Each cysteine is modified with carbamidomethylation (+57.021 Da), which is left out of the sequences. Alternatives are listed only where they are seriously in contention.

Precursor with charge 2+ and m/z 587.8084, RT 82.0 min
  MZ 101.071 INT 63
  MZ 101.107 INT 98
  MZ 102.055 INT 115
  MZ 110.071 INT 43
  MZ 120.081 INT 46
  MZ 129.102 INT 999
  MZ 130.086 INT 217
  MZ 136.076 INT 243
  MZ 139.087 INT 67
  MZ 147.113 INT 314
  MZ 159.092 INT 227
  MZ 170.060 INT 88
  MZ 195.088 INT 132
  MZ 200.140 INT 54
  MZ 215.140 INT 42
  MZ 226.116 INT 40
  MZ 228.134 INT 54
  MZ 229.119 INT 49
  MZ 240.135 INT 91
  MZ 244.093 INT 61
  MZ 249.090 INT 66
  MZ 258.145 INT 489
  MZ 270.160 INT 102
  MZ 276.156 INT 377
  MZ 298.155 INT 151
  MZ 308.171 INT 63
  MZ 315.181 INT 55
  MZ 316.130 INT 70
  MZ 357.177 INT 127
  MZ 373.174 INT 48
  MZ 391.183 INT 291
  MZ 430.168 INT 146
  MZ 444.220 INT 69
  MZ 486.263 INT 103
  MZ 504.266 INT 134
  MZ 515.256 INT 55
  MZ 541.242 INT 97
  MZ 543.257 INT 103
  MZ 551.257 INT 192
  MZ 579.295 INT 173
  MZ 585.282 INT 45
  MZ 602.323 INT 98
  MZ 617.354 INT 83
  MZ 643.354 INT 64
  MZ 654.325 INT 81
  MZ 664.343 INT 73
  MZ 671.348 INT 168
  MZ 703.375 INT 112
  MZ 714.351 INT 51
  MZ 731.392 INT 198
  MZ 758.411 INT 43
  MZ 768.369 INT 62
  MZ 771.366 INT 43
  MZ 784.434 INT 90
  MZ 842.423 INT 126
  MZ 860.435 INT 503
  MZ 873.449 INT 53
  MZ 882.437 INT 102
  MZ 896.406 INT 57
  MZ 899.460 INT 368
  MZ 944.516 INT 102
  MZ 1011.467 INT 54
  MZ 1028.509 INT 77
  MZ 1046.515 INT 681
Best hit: KWENLIDEK, probability 0.99
Mods: none
Precursor mass error: -0.6 ppm
Share of listed intensity explained: 74%
Cleavages seen: 8 of 8
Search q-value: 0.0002
Protein match: Small ribosomal subunit protein mS29 (RSM23, Q01163)
Residues: 421-429
Precursor neutral mass: 1173.602 Da
Order taken from the database: none
Annotation:
  MZ 101.071 INT 63 <unassigned>
  MZ 101.107 INT 98 <a_1>
  MZ 102.055 INT 115 <imm E>
  MZ 110.071 INT 43 <unassigned>
  MZ 120.081 INT 46 <unassigned>
  MZ 129.102 INT 999 <y_1-H2O>
  MZ 130.086 INT 217 <y_1-NH3>
  MZ 136.076 INT 243 <unassigned>
  MZ 139.087 INT 67 <unassigned>
  MZ 147.113 INT 314 <y_1>
  MZ 159.092 INT 227 <imm W>
  MZ 170.060 INT 88 <unassigned>
  MZ 195.088 INT 132 <unassigned>
  MZ 200.140 INT 54 <internal-NL-CO>
  MZ 215.140 INT 42 <unassigned>
  MZ 226.116 INT 40 <unassigned>
  MZ 228.134 INT 54 <internal-NL>
  MZ 229.119 INT 49 <internal-ID>
  MZ 240.135 INT 91 <unassigned>
  MZ 244.093 INT 61 <internal-EN>
  MZ 249.090 INT 66 <unassigned>
  MZ 258.145 INT 489 <y_2-H2O>
  MZ 270.160 INT 102 <unassigned>
  MZ 276.156 INT 377 <y_2>
  MZ 298.155 INT 151 <b_2-NH3>
  MZ 308.171 INT 63 <unassigned>
  MZ 315.181 INT 55 <b_2>
  MZ 316.130 INT 70 <internal-WE>
  MZ 357.177 INT 127 <internal-ENL>
  MZ 373.174 INT 48 <y_3-H2O>
  MZ 391.183 INT 291 <y_3>
  MZ 430.168 INT 146 <unassigned>
  MZ 444.220 INT 69 <b_3>
  MZ 486.263 INT 103 <unassigned>
  MZ 504.266 INT 134 <y_4>
  MZ 515.256 INT 55 <unassigned>
  MZ 541.242 INT 97 <b_4-NH3>
  MZ 543.257 INT 103 <internal-WENL>
  MZ 551.257 INT 192 <unassigned>
  MZ 579.295 INT 173 <precursor-NH3²⁺>
  MZ 585.282 INT 45 <unassigned>
  MZ 602.323 INT 98 <unassigned>
  MZ 617.354 INT 83 <y_5>
  MZ 643.354 INT 64 <a_5>
  MZ 654.325 INT 81 <b_5-NH3>
  MZ 664.343 INT 73 <unassigned>
  MZ 671.348 INT 168 <b_5>
  MZ 703.375 INT 112 <unassigned>
  MZ 714.351 INT 51 <unassigned>
  MZ 731.392 INT 198 <y_6>
  MZ 758.411 INT 43 <unassigned>
  MZ 768.369 INT 62 <unassigned>
  MZ 771.366 INT 43 <unassigned>
  MZ 784.434 INT 90 <b_6>
  MZ 842.423 INT 126 <y_7-H2O>
  MZ 860.435 INT 503 <y_7>
  MZ 873.449 INT 53 <unassigned>
  MZ 882.437 INT 102 <b_7-NH3>
  MZ 896.406 INT 57 <unassigned>
  MZ 899.460 INT 368 <b_7>
  MZ 944.516 INT 102 <unassigned>
  MZ 1011.467 INT 54 <unassigned>
  MZ 1028.509 INT 77 <b_8>
  MZ 1046.515 INT 681 <y_8>

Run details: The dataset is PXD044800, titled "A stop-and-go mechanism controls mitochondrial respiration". In terms of species, the sample is from Saccharomyces cerevisiae. Experimental condition: material: mitochondria. The digest was prepared with trypsin. Spectrometer: Orbitrap Exploris 480.